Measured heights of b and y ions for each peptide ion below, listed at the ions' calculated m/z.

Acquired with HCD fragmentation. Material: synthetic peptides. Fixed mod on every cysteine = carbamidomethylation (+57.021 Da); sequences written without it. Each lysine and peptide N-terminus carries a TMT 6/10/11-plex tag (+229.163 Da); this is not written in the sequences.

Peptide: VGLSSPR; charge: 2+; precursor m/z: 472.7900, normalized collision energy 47
moz 175.119 | height 901 | ann y1
moz 272.172 | height 490 | ann y2
moz 329.239 | height 450 | ann b1
moz 359.204 | height 196 | ann y3
moz 386.260 | height 999 | ann b2
moz 446.236 | height 118 | ann y4
moz 499.344 | height 705 | ann b3
moz 559.320 | height 39 | ann y5
moz 586.376 | height 646 | ann b4
moz 616.341 | height 353 | ann y6
moz 673.408 | height 176 | ann b5

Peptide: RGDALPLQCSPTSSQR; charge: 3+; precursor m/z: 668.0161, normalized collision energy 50
moz 175.119 | height 190 | ann y1
moz 193.639 | height 20 | ann b1 2+
moz 222.150 | height 10 | ann b2 2+
moz 279.664 | height 999 | ann b3 2+
moz 303.178 | height 40 | ann y2
moz 315.182 | height 190 | ann b4 2+
moz 371.724 | height 140 | ann b5 2+
moz 386.271 | height 90 | ann b1
moz 390.210 | height 50 | ann y3
moz 420.250 | height 130 | ann b6 2+
moz 443.293 | height 30 | ann b2
moz 476.793 | height 20 | ann b7 2+
moz 477.242 | height 70 | ann y4
moz 540.822 | height 10 | ann b8 2+
moz 558.320 | height 450 | ann b3
moz 578.289 | height 70 | ann y5
moz 629.357 | height 250 | ann b4
moz 675.342 | height 130 | ann y6
moz 742.441 | height 170 | ann b5
moz 762.374 | height 50 | ann y7
moz 839.494 | height 20 | ann b6
moz 922.405 | height 50 | ann y8
moz 952.578 | height 20 | ann b7
moz 1050.463 | height 20 | ann y9

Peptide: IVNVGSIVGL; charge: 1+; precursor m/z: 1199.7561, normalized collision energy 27
moz 343.254 | height 150 | ann b1
moz 442.323 | height 240 | ann b2
moz 556.366 | height 270 | ann b3
moz 644.398 | height 20 | ann y7
moz 655.434 | height 519 | ann b4
moz 712.456 | height 160 | ann b5
moz 758.441 | height 30 | ann y8
moz 799.488 | height 380 | ann b6
moz 857.509 | height 40 | ann y9
moz 912.572 | height 809 | ann b7
moz 1011.640 | height 999 | ann b8
moz 1068.661 | height 240 | ann b9